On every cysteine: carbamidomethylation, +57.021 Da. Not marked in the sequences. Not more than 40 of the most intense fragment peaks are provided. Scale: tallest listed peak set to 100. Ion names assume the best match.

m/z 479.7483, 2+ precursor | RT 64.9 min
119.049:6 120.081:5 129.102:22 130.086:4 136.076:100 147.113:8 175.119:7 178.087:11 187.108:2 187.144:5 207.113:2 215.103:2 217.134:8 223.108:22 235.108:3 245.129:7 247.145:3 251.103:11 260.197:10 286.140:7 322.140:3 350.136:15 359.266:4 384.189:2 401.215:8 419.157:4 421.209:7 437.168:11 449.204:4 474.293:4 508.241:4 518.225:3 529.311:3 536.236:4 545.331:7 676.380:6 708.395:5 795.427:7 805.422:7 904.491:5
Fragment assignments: 136.076: imm(Y), 223.108: a2, 129.102: y1-H2O, 350.136: int(YAD), 437.168: int(SYAD), 251.103: b2, 260.197: y2, 147.113: y1, 286.140: int(ADV), 795.427: y7, 545.331: y5, 708.395: y6, 449.204: int(YADV), 359.266: y3, 474.293: y4, 130.086: y1-NH3, 322.140: int(SYA), 235.108: int(YA), 187.108: int(DV-CO), 215.103: int(DV), 207.113: int(YA-CO)
Call: YSYADVIK (99%)
Molecular formula: C45H67N9O14 | Monoisotopic mass: 957.4807 Da | Precursor error: +1.4 ppm | Intensity explained: 71% | Bond coverage: 7 of 7 | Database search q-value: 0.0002 | Source protein: AMP-binding enzyme (HMPREF0397_1293, D5RDK8) | Protein positions: 21-28 | Measured neutral mass: 957.482 Da
Probably co-isolated: KYPFVEFKPER (3+), giving 175.119: y1, 401.215: y3, 529.311: y4, 676.380: y5, 805.422: y6, 904.491: y7

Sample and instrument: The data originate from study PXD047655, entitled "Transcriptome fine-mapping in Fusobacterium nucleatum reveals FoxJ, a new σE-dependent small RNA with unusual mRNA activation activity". The sample under study is from Fusobacterium nucleatum subsp. nucleatum ATCC 23726. Sample conditions: strain: ATCC 23726; material: cells; genome: NZ_CP028109.1. Proteins were proteolysed with trypsin. Mass spectrometer: Orbitrap Fusion. Fragmentation method: HCD.